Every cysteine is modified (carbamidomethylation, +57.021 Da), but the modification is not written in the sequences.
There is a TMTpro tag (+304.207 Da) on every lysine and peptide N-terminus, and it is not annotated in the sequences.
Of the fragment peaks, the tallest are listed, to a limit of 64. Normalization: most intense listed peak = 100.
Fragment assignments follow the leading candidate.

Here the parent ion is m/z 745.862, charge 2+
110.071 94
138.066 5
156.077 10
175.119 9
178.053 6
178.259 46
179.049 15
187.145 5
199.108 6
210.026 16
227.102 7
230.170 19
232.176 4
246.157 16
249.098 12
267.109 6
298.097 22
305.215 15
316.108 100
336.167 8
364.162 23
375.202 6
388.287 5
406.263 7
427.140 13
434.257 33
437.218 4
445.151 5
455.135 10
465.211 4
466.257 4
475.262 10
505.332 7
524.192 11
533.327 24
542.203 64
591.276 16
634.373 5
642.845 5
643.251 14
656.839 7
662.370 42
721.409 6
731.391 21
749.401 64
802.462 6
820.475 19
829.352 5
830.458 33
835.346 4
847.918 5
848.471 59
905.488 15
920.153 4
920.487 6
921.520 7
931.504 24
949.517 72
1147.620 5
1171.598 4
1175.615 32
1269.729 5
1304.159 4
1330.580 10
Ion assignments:
110.07 → imm. H
179.05 → y1
199.11 → int(TP)
227.10 → int(PE)
249.10 → int(EH-H2O)
267.11 → int(EH)
298.10 → y2-H2O
305.22 → intact tag
316.11 → y2
364.16 → int(PEH)
406.26 → a1
427.14 → y3-H2O
434.26 → b1
445.15 → y3
465.21 → int(TPEH)
505.33 → a2
524.19 → y4-H2O
533.33 → b2
542.20 → y4
634.37 → a3
643.25 → y5
656.84 → b9++
662.37 → b3
721.41 → a4
731.39 → b4-H2O
749.40 → b4
820.48 → a5
829.35 → y7
830.46 → b5-H2O
848.47 → b5
921.52 → a6
931.50 → b6-H2O
949.52 → b6
1147.62 → a8
1175.62 → b8
Ranking:
  EVESVTPEHC (firm, 99%)
Mods: only the fixed ones
Chemical formula: C56[13C]7H100N14[15N]2O23S
Monoisotopic mass: 1489.7043 Da
Intensity explained: 77%
Bonds covered: 9 of 9
Organism: Mus musculus
Peptide ends: one end was not made by the enzyme
Order taken from the database: none

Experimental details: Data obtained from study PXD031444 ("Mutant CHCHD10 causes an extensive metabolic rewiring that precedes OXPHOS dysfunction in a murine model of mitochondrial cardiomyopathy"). Sample origin: Mus musculus. Conditions of this sample: material: heart. The proteins were cleaved with trypsin. Acquisition: HCD on Orbitrap Fusion Lumos.